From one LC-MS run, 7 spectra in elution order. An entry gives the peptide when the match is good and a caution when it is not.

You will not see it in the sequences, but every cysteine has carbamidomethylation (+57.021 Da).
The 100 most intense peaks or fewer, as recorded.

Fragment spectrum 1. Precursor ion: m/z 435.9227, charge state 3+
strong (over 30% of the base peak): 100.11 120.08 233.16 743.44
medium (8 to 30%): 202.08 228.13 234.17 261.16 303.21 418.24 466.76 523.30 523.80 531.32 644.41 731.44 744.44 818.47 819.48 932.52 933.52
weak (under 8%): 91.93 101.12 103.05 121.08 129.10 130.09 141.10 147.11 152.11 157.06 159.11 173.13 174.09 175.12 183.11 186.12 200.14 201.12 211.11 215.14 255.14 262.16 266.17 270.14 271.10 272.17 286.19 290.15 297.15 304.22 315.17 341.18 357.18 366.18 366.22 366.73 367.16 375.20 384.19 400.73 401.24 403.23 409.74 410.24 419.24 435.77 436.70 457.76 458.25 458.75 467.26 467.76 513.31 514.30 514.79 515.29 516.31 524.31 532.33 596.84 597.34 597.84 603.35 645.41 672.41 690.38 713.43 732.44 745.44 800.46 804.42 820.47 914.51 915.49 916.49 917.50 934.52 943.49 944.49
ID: LFINSSLIE[+14.0157]QK
Chance of being right: 0.90
Fragment matches:
147.11	y1
418.24	y3
531.32	y4
266.17	y4^2
644.41	y5
731.44	y6
366.22	y6^2
818.47	y7
409.74	y7^2
932.52	y8
466.76	y8^2
523.30	y9^2
596.84	y10^2
261.16	b2
129.10	y1-H2O
130.09	y1-NH3
513.31	y4-H2O
713.43	y6-H2O
800.46	y7-H2O
400.73	y7-H2O^2
914.51	y8-H2O
915.49	y8-NH3
457.76	y8-H2O^2
458.25	y8-NH3^2
514.30	y9-H2O^2
514.79	y9-NH3^2
233.16	a2
120.08	imm(F)
121.08	imm(F) 13C
234.17	a2 13C
262.16	b2 13C
366.73	y6^2 13C
401.24	y7-H2O^2 13C
410.24	y7^2 13C
419.24	y3 13C
458.75	y8-NH3^2 13C
467.26	y8^2 13C
467.76	y8^2 13C2
515.29	y9-NH3^2 13C
523.80	y9^2 13C
524.31	y9^2 13C2
532.33	y4 13C
597.34	y10^2 13C
597.84	y10^2 13C2
645.41	y5 13C
732.44	y6 13C
819.48	y7 13C
820.47	y7 13C2
916.49	y8-NH3 13C
917.50	y8-NH3 13C2
933.52	y8 13C
934.52	y8 13C2

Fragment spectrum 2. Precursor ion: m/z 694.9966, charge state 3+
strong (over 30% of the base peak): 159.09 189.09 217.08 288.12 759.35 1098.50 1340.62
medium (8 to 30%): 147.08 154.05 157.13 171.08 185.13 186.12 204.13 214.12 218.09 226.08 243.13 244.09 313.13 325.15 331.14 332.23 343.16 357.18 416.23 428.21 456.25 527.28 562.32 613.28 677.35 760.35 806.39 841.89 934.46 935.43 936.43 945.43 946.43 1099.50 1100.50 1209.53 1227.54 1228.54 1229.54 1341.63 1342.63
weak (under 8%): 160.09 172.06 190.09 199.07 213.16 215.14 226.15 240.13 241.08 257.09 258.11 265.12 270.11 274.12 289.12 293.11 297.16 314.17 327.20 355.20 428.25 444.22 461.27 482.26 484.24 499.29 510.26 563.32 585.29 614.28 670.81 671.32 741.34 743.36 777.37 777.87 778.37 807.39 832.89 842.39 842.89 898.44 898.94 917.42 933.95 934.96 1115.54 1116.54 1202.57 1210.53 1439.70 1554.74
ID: SEALENVLEYEEDTQ[+0.9840]KGK
Chance of being right: 0.99
Fragment matches:
204.13	y2
332.23	y3
461.27	y4
562.32	y5
677.35	y6
806.39	y7
935.43	y8
1098.50	y9
1227.54	y10
1340.62	y11
670.81	y11^2
1439.70	y12
777.37	y13^2
841.89	y14^2
898.44	y15^2
933.95	y16^2
217.08	b2
288.12	b3
743.36	b7
186.12	y2-H2O
917.42	y8-H2O
1209.53	y10-H2O
832.89	y14-H2O^2
199.07	b2-H2O
270.11	b3-H2O
189.09	a2
157.13	internal-AL-CO
185.13	internal-AL
213.16	internal-VL
214.12	internal-NV
215.14	internal-LE-CO
226.08	internal-EN-H2O
243.13	internal-LE
244.09	internal-EN
265.12	internal-EY-CO
293.11	internal-EY
314.17	internal-EAL
325.15	internal-ENV-H2O
327.20	internal-NVL
343.16	internal-ENV
357.18	internal-LEN
428.21	internal-ALEN
456.25	internal-LENV
190.09	a2 13C
218.09	b2 13C
289.12	b3 13C
563.32	y5 13C
671.32	y11^2 13C
777.87	y13^2 13C
778.37	y13^2 13C2
807.39	y7 13C
842.39	y14^2 13C
842.89	y14^2 13C2
898.94	y15^2 13C
934.46	y16^2 13C
934.96	y16^2 13C2
936.43	y8 13C
1099.50	y9 13C
1100.50	y9 13C2
1210.53	y10-H2O 13C
1228.54	y10 13C
1229.54	y10 13C2
1341.63	y11 13C
1342.63	y11 13C2

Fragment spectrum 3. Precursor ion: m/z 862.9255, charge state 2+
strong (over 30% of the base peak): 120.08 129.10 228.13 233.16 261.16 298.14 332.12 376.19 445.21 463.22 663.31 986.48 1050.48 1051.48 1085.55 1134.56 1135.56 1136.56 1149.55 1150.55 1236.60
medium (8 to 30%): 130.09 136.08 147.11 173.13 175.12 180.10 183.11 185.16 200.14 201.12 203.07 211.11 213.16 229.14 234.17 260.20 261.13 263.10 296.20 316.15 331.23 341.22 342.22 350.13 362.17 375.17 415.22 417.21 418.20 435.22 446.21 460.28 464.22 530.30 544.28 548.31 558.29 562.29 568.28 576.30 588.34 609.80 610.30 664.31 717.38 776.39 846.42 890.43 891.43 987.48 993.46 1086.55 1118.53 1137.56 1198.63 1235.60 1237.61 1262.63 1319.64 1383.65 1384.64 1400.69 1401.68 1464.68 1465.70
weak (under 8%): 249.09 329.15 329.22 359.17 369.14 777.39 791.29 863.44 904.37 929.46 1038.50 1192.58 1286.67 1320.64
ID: INLM[+15.9949]TPFNISSGQER at M+2
Chance of being right: 0.85
Alternative assignments: anything else (confidence 0.15)
Fragment matches:
175.12	y1
663.31	y6
776.39	y7
890.43	y8
1134.56	y10
1235.60	y11
228.13	b2
341.22	b3
211.11	b2-NH3
929.46	b8-H2O
200.14	a2
120.08	imm(F)
229.14	b2 13C
342.22	b3 13C
664.31	y6 13C
777.39	y7 13C
891.43	y8 13C
1135.56	y10 13C
1136.56	y10 13C2
1137.56	y10 13C3
1236.60	y11 13C
1237.61	y11 13C2

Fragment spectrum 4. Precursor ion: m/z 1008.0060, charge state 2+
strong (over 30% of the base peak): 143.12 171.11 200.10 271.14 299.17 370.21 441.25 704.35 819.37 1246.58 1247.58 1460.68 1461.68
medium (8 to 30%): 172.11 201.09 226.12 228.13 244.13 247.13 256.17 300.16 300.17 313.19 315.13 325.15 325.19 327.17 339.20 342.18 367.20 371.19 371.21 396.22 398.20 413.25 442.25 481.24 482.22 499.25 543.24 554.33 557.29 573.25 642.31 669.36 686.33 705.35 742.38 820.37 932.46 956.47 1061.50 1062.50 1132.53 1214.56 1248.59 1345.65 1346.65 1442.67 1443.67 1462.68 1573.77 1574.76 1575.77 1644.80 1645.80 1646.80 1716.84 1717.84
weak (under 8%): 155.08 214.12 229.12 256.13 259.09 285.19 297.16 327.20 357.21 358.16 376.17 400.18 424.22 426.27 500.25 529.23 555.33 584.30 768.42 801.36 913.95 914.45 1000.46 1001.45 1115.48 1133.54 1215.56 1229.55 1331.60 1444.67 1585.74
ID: AVQAALDVNAELDKAEEDL at M+1
Chance of being right: 0.99
Fragment matches:
247.13	y2
376.17	y3
704.35	y6
819.37	y7
932.46	y8
1061.50	y9
1132.53	y10
1246.58	y11
1345.65	y12
1460.68	y13
1573.77	y14
1644.80	y15
171.11	b2
299.17	b3
370.21	b4
441.25	b5
554.33	b6
669.36	b7
768.42	b8
229.12	y2-H2O
358.16	y3-H2O
686.33	y6-H2O
801.36	y7-H2O
1229.55	y11-NH3
1442.67	y13-H2O
424.22	b5-NH3
143.12	a2
413.25	a5
172.11	internal-QA-CO
200.10	internal-QA
201.09	internal-AE
214.12	internal-VN
228.13	internal-VQ
244.13	internal-DK
256.17	internal-AAL
259.09	internal-EE
271.14	internal-QAA
300.16	internal-ALD
315.13	internal-NAE
357.21	internal-LDK
371.19	internal-AALD
400.18	internal-DVNA
300.17	b3 13C
371.21	b4 13C
442.25	b5 13C
555.33	b6 13C
705.35	y6 13C
820.37	y7 13C
1062.50	y9 13C
1133.54	y10 13C
1247.58	y11 13C
1248.59	y11 13C2
1346.65	y12 13C
1443.67	y13-H2O 13C
1444.67	y13-H2O 13C2
1461.68	y13 13C
1462.68	y13 13C2
1574.76	y14 13C
1575.77	y14 13C2
1645.80	y15 13C
1646.80	y15 13C2

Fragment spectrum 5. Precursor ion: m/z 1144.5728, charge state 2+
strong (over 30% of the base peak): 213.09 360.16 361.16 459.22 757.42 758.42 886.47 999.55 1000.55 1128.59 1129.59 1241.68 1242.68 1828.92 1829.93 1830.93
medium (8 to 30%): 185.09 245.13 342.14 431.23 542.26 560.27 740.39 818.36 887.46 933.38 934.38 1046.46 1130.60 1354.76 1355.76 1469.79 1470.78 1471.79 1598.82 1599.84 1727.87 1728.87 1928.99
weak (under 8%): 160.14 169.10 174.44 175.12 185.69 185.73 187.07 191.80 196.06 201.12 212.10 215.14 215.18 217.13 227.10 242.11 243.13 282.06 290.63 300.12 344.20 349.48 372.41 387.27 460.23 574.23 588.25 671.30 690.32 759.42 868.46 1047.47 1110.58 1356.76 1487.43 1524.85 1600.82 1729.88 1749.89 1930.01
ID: DPFVTEEDLLEIEPSGEVLR at M+1
Chance of being right: 0.99
Fragment matches:
175.12	y1
387.27	y3
757.42	y7
886.47	y8
999.55	y9
1128.59	y10
1241.68	y11
1354.76	y12
1469.79	y13
1598.82	y14
1727.87	y15
1828.92	y16
213.09	b2
360.16	b3
459.22	b4
560.27	b5
818.36	b7
933.38	b8
1046.46	b9
740.39	y7-NH3
868.46	y8-H2O
1110.58	y10-H2O
342.14	b3-H2O
542.26	b5-H2O
671.30	b6-H2O
185.09	a2
431.23	a4
187.07	internal-GE
201.12	internal-VT
215.14	internal-LE-CO
217.13	internal-PF-CO
227.10	internal-EP
242.11	internal-PSG
243.13	internal-LE
245.13	internal-PF
344.20	internal-PFV
361.16	b3 13C
460.23	b4 13C
758.42	y7 13C
759.42	y7 13C2
887.46	y8 13C
934.38	b8 13C
1000.55	y9 13C
1047.47	b9 13C
1129.59	y10 13C
1130.60	y10 13C2
1242.68	y11 13C
1355.76	y12 13C
1356.76	y12 13C2
1470.78	y13 13C
1471.79	y13 13C2
1599.84	y14 13C
1728.87	y15 13C
1729.88	y15 13C2
1829.93	y16 13C
1830.93	y16 13C2

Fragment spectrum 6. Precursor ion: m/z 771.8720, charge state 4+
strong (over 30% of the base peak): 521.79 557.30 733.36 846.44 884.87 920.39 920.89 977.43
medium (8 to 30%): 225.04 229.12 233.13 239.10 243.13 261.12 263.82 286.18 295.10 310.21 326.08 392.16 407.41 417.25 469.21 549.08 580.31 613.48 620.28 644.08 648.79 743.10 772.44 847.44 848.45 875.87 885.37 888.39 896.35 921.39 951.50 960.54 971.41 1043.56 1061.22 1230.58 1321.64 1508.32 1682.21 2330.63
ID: LPYMVELLTALAESEEHSVDM[+15.9949]EYLER at M+1
Chance of being right: 0.90
Fragment matches:
417.25	y3
580.31	y4
971.41	y7
884.87	y14^2
920.39	y15^2
733.36	b6
846.44	b7
875.87	y14-H2O^2
888.39	y15-CH4SO^2
286.18	internal-LTA
392.16	internal-PYM
620.28	internal-PYMVE
847.44	b7 13C
848.45	b7 13C2
885.37	y14^2 13C
920.89	y15^2 13C
921.39	y15^2 13C2

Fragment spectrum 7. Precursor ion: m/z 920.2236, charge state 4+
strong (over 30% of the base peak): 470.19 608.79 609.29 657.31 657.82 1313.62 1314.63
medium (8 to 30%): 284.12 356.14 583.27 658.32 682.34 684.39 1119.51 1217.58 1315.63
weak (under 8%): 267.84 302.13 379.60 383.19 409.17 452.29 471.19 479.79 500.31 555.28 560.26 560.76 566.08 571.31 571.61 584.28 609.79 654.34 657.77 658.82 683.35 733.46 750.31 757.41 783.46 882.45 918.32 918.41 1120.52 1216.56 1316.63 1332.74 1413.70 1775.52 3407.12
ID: DVSVGLIVDSVAEVVSIPEENIVPPPEANTGFNNR at M+1
Chance of being right: 0.50
Alternative assignments: DVSVGLIVDSVAEVVSIPEEN[+0.9840]IVPPPEANTGFNNR (confidence 0.10); anything else (confidence 0.40)
The extra dalton could be deamidation or an isotope peak.
Fragment matches under the best match:
1119.51	y10
560.26	y10^2
1216.56	y11
608.79	y11^2
1313.62	y12
657.31	y12^2
302.13	b3
571.31	b6
684.39	b7
783.46	b8
284.12	b3-H2O
383.19	b4-H2O
356.14	internal-PEE
470.19	internal-PEEN
583.27	internal-PEENI
682.34	internal-PEENIV
471.19	internal-PEEN 13C
560.76	y10^2 13C
584.28	internal-PEENI 13C
609.29	y11^2 13C
609.79	y11^2 13C2
657.82	y12^2 13C
658.32	y12^2 13C2
658.82	y12^2 13C3
683.35	internal-PEENIV 13C
1120.52	y10 13C
1314.63	y12 13C
1315.63	y12 13C2
1316.63	y12 13C3

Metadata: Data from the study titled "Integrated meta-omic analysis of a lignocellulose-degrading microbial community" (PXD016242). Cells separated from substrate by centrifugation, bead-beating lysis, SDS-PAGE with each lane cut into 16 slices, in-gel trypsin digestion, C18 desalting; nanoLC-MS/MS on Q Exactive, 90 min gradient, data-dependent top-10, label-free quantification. Recorded for this sample: organism: SEM1b microbial consortium (Ruminiclostridium thermocellum, Coprothermobacter proteolyticus, Methanothermobacter thermautotrophicus and others); material: cells from culture; medium: spruce cellulose medium; time: 13 h. The digestion used trypsin. Which instrument and fragmentation? Q Exactive and HCD.